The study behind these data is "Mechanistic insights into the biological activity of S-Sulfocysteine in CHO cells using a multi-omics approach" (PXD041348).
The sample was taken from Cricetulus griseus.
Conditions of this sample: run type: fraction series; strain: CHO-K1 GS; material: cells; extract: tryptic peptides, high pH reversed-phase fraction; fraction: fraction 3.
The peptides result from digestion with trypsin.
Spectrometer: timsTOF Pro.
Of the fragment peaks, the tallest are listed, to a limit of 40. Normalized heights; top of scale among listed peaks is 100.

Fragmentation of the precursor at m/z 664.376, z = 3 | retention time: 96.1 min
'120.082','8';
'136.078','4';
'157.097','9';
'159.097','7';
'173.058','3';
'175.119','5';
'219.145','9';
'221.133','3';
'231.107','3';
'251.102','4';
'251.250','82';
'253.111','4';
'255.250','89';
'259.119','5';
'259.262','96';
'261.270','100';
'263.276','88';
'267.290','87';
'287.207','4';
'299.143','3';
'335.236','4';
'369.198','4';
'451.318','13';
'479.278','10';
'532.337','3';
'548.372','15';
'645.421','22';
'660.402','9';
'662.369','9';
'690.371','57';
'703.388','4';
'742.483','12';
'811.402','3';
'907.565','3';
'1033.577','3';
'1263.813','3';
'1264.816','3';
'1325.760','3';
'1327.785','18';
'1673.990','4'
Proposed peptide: (tmtpro)-SSPNPFVESPPPK(tmtpro)
Posterior probability: 0.99
Mods: a TMTpro tag on the N-terminus and a TMTpro tag on K13; Monoisotopic mass: 1990.1021 Da; Explained intensity: 17%; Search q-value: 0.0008; Precursor neutral mass: 1990.106 Da
Fragment assignments:
'120.082','8' (imm F);
'136.078','4' (none);
'157.097','9' (none);
'159.097','7' (none);
'173.058','3' (none);
'175.119','5' (none);
'219.145','9' (none);
'221.133','3' (none);
'231.107','3' (none);
'251.102','4' (none);
'251.250','82' (none);
'253.111','4' (none);
'255.250','89' (none);
'259.119','5' (none);
'259.262','96' (none);
'261.270','100' (none);
'263.276','88' (none);
'267.290','87' (none);
'287.207','4' (none);
'299.143','3' (none);
'335.236','4' (none);
'369.198','4' (none);
'451.318','13' (y1);
'479.278','10' (b2);
'532.337','3' (none);
'548.372','15' (y2);
'645.421','22' (y3);
'660.402','9' (none);
'662.369','9' (none);
'690.371','57' (b4);
'703.388','4' (none);
'742.483','12' (y4);
'811.402','3' (none);
'907.565','3' (none);
'1033.577','3' (b7);
'1263.813','3' (none);
'1264.816','3' (none);
'1325.760','3' (none);
'1327.785','18' (none);
'1673.990','4' (none)